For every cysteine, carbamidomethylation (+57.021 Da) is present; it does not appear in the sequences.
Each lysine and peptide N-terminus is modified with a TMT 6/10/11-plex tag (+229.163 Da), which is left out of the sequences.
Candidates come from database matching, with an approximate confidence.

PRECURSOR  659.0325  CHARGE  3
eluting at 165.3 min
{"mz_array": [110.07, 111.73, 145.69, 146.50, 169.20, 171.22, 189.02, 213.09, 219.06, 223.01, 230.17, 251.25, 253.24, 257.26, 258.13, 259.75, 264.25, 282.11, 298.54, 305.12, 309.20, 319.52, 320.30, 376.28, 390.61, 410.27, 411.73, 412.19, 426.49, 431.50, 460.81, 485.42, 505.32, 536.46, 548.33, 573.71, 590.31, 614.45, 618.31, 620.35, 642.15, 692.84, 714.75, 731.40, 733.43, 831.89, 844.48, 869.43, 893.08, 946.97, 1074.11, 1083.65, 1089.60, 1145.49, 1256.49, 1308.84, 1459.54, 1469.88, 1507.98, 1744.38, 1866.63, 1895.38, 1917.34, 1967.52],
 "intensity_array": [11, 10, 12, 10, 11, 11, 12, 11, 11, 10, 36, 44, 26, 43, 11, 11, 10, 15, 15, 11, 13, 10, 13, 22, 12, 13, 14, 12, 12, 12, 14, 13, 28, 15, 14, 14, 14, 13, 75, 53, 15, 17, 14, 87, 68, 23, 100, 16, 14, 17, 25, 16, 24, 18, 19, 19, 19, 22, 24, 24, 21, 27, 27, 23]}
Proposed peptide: VCELLPDSVIDEK (confidence 0.99)
PTMs: only the fixed ones
Elemental formula: C81[13C]8H149N17[15N]2O28S
Error: +0.4 ppm
Matched intensity: 35%
Protein: Importin N-terminal domain-containing protein (MGAL_10B008018, A0A8B6EVV6)
Position in protein: 551-563
Neutral mass: 1974.076 Da
Peak labels:
230.17  tag ion
376.28  y1
505.32  y2
590.31  a3
618.31  b3
620.35  y3
731.40  b4
733.43  y4
844.48  b5

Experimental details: In terms of species, the sample is from Mytilus galloprovincialis. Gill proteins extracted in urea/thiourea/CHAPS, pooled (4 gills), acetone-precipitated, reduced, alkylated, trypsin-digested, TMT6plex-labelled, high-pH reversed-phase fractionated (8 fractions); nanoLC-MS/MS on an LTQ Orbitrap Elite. The sample: run type: fraction series; material: gills; mixed conditions: control, solvent control (acetone) and TDCPP 10 µg/L at 7 and 28 days; extract: high pH reversed-phase peptide fraction; fraction: fraction 4. Protease for the digest: trypsin. Recorded on LTQ Orbitrap Elite.